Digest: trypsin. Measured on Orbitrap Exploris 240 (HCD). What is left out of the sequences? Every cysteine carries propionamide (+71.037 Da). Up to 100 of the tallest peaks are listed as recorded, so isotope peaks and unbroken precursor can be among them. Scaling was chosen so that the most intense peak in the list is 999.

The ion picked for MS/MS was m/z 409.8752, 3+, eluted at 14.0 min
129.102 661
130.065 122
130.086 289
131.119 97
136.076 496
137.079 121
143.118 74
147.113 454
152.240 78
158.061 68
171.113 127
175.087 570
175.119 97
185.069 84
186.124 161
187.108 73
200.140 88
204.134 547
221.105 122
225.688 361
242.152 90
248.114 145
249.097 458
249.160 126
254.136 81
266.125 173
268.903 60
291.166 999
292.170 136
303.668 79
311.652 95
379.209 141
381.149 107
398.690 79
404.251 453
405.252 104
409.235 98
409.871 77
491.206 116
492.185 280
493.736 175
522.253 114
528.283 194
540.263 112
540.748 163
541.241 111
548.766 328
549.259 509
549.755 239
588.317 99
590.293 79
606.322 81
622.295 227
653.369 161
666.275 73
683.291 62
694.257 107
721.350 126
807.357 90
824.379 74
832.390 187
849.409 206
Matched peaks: y1-H2O = 129.102, y1-NH3 = 130.086, y1 = 147.113, y2-H2O = 186.124, y2-NH3 = 187.108, y2 = 204.134, b2 = 242.152, b4++ = 254.136, int. QH = 266.125, y3 = 291.166, y3 13C = 292.170, y5++ = 303.668, b5++ = 311.652, b3 = 379.209, int. HQD = 381.149, y4 = 404.251, y4 13C = 405.252, y8++ = 493.736, y9-H2O++ = 548.766, y9-NH3++ = 549.259, y9-NH3++ 13C = 549.755, y5-H2O = 588.317, y5 = 606.322, b5 = 622.295, y6 = 721.350, b6 = 824.379, y7-NH3 = 832.390, y7 = 849.409
Suggested sequence: IQHQDW[Oxidation]LSGK
Probability: 90%
Modified residues: oxidation on W6 | Theoretical neutral mass: 1226.6044 Da | Bonds covered: 8 of 9 | Residues the ladder does not order: I1-Q2